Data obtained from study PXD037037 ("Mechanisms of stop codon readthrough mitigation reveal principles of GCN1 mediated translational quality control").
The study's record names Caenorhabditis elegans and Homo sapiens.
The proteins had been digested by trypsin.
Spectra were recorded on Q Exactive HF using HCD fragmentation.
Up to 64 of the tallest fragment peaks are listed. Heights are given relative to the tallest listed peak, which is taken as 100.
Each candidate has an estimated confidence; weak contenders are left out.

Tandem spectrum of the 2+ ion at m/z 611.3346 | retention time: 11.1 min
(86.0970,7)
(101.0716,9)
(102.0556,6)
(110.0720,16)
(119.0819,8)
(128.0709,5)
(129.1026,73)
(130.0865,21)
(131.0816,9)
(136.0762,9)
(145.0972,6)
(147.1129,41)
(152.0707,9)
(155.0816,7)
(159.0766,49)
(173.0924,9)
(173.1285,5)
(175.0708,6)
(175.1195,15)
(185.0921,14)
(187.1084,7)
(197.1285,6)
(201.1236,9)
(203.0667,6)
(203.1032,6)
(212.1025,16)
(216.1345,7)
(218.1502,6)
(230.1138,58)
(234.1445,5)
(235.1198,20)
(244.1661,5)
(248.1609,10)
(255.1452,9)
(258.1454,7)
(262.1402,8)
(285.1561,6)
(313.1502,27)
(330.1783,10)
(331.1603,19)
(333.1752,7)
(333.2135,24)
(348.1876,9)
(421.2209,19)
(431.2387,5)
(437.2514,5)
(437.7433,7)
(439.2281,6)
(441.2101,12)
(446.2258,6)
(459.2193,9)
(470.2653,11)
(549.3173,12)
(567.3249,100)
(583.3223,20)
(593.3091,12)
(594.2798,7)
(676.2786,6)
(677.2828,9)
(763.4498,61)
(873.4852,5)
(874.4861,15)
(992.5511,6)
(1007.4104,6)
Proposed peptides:
- TGATQPVPHK(cm)K (0.75)
Assignments: 101.0716 -> imm. Q, 110.0720 -> imm. H, 129.1026 -> y1-H2O, 130.0865 -> y1-NH3, 131.0816 -> a2, 145.0972 -> int AT-CO, 147.1129 -> y1, 155.0816 -> int AT-H2O, 159.0766 -> b2, 173.0924 -> int AT, 197.1285 -> int PV, 212.1025 -> b3-H2O, 230.1138 -> b3, 235.1198 -> int PH, 313.1502 -> b4-H2O, 331.1603 -> b4, 333.2135 -> y2, 421.2209 -> int PHK(cm), 431.2387 -> int PVPH, 437.7433 -> y7-NH3++, 441.2101 -> b5-H2O, 459.2193 -> b5, 549.3173 -> y4-H2O, 567.3249 -> y4, 763.4498 -> y6, 874.4861 -> y7-NH3, 992.5511 -> y8